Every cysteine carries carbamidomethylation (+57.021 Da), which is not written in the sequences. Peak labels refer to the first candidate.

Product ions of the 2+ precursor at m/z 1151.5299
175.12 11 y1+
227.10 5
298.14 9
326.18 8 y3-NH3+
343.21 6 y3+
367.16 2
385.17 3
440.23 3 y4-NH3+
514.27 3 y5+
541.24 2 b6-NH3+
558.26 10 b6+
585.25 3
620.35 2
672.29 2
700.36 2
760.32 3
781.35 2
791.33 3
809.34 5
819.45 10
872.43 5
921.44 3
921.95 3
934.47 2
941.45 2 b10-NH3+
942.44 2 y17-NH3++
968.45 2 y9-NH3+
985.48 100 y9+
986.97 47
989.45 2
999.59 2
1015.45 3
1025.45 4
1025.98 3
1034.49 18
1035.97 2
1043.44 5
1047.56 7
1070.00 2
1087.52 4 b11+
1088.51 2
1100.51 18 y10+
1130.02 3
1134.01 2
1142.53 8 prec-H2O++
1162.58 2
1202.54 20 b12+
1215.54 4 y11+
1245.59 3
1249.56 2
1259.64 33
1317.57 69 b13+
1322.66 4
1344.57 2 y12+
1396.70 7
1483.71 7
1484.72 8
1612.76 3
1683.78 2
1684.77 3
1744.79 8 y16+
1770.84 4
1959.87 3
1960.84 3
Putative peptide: ASGDARPGFVEDDPSTWGNPAR
Certainty: fairly high
Formula: C98H144N30O35
Monoisotopic mass: 2301.0410 Da
Mass error: +1.8 ppm
Intensity explained: 53%
Bond coverage: 8 of 21
Measured neutral mass: 2301.045 Da
Order not fixed by the main ion series: A1-R6, P7-V10, P14-W17, G18-N19, P20-A21
Likely also present: YAPEASAESHPDLDQAAGFAVR/2 at m/z 1151.53, with y6+ 620.35, y8+ 819.45, y9+ 934.47, b10+ 1043.44, y10+ 1047.56, y11+ 1162.58, y12+ 1259.64, y13+ 1396.70, y17+ 1770.84

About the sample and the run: Species listed for the study: Alteromonas macleodii and Ruegeria pomeroyi DSS-3. Sample details: strain: DSS-3; material: cells; medium: glucose + acetate. Digested with trypsin. The data come from Orbitrap Fusion.